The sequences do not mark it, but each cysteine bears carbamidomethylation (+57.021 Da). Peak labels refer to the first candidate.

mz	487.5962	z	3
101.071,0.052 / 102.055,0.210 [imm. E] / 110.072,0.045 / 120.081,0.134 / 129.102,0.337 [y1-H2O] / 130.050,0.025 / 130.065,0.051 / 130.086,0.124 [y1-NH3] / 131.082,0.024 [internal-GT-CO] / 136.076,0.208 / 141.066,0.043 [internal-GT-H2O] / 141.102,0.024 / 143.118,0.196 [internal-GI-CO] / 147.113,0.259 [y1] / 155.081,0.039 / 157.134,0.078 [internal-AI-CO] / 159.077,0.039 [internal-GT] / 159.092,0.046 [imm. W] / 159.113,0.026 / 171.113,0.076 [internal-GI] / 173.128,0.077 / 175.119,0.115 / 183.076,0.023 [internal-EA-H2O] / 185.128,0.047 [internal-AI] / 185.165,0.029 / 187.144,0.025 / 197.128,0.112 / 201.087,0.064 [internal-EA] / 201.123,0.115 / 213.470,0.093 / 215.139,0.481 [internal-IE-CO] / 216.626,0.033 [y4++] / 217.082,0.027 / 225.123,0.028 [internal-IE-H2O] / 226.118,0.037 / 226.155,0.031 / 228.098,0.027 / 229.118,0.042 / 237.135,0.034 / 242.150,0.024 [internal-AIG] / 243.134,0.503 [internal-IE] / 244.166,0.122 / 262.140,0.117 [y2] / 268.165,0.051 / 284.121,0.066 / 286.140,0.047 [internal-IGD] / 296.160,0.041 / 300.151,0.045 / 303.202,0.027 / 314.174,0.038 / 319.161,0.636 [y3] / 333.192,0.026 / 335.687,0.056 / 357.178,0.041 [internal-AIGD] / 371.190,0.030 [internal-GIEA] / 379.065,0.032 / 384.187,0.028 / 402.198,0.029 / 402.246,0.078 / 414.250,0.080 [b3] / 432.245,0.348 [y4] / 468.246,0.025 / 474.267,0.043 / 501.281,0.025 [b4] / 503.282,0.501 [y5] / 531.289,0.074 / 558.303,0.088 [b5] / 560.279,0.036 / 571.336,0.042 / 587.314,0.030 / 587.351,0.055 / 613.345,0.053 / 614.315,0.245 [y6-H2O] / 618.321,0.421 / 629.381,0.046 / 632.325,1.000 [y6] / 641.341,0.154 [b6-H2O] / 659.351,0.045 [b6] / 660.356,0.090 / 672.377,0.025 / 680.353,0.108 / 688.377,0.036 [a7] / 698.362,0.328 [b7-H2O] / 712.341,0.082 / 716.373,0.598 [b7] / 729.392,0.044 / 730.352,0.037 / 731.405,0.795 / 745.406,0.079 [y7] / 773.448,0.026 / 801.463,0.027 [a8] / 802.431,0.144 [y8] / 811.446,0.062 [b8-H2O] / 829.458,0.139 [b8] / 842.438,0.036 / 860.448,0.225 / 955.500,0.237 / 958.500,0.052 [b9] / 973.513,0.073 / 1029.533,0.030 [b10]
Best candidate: KWVSGTGIEAIGDK (confidence 99%)
Modified residues: none
Elemental formula: C65H105N17O21
Calculated mass: 1459.7671 Da
Explained intensity: 62%
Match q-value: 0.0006
Residues the ladder does not order: K1-V3

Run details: The sample originates from Nicotiana benthamiana. The proteins had been digested by trypsin. The software merged each recognised isotope cluster into one peak at charge 1.